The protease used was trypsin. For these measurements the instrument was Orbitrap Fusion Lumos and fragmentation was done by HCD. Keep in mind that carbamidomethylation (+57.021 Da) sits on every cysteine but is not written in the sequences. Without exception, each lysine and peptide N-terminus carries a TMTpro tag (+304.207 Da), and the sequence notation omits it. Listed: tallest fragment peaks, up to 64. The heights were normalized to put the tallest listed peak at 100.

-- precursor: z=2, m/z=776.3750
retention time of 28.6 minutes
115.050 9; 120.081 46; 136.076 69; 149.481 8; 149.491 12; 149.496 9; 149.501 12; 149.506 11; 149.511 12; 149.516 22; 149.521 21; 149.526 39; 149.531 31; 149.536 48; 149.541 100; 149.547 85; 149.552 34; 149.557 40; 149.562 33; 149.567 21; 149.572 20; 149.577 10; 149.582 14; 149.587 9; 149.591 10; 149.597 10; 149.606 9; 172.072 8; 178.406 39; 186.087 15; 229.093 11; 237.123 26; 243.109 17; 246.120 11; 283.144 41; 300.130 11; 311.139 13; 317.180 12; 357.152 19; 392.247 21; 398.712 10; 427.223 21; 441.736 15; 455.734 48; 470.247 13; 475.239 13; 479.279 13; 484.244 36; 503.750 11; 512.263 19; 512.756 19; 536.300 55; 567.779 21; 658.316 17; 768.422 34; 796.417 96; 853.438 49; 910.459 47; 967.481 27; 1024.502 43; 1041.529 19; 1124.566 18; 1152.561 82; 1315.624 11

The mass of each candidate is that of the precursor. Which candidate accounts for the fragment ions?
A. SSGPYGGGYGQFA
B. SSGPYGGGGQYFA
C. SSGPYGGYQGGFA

Answer: B, SSGPYGGGGQYFA. Matched b and y ions: 9 for A, 11 for B and 8 for C.

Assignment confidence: 0.99
Identified fragments: imm F at 120.081; imm Y at 136.076; int. GGG at 172.072; int. GGGG at 229.093; y2 at 237.123; int. GGQ at 243.109; int. GGGQ at 300.130; b1 at 392.247; b2 at 479.279; b3 at 536.300; a5 at 768.422; b5 at 796.417; b6 at 853.438; b7 at 910.459; b8 at 967.481; b9 at 1024.502; a10 at 1124.566; b10 at 1152.561; b11 at 1315.624